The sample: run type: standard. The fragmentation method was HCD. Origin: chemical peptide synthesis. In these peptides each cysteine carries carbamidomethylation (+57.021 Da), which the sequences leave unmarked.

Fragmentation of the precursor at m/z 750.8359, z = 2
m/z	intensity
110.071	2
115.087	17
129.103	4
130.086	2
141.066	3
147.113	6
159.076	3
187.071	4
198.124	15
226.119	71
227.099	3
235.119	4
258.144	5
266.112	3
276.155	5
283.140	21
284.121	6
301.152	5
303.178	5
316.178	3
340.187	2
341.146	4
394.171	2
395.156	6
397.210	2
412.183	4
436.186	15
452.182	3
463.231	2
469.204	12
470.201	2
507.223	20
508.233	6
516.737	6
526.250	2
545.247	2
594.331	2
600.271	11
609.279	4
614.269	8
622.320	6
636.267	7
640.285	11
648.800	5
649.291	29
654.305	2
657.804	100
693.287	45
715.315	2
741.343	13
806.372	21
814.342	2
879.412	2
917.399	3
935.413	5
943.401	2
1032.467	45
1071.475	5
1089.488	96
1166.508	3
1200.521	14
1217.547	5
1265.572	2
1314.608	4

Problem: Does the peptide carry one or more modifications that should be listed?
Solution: None.

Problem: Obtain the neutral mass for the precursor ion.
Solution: First m/z − 1.00728, then × 2: 1499.657 Da.

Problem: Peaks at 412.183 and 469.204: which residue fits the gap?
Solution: The interval measures 57.021 and matches glycine (G), residue mass 57.021.

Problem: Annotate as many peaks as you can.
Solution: y1 (147.113), y2 (276.155), y3 (436.186), y4 (507.223), y5 (636.267), y6 (693.287), y7 (806.372), y8 (935.413), y9 (1032.467), y9(2+) (516.737), y10 (1089.488), y10(2+) (545.247), y11 (1217.547), y11(2+) (609.279), y12 (1314.608), y12(2+) (657.804), y13(2+) (715.315), b2 (187.071), b3 (284.121), b4 (412.183), b5 (469.204), y1-H2O (129.103), y1-NH3 (130.086), y2-H2O (258.144), y8-H2O (917.399), y10-H2O (1071.475), y11-NH3 (1200.521), y11-H2O(2+) (600.271), y12-H2O(2+) (648.800), y12-NH3(2+) (649.291), b3-H2O (266.112), b4-H2O (394.171), b4-NH3 (395.156), b5-NH3 (452.182), a2 (159.076), int. PQ-CO (198.124), int. PQ (226.119), int. PQG (283.140), int. PEL (340.187), int. DPQ (341.146), int. GPEL (397.210), int. PELGE (526.250), int. PQGPEL (622.320)

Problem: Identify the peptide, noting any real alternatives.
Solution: ADPQGPELGEACEK, confident

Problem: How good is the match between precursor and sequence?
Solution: The error is +0.7 ppm, given a calculated m/z of 750.8354.

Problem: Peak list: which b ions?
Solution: b2, b3, b4 and b5.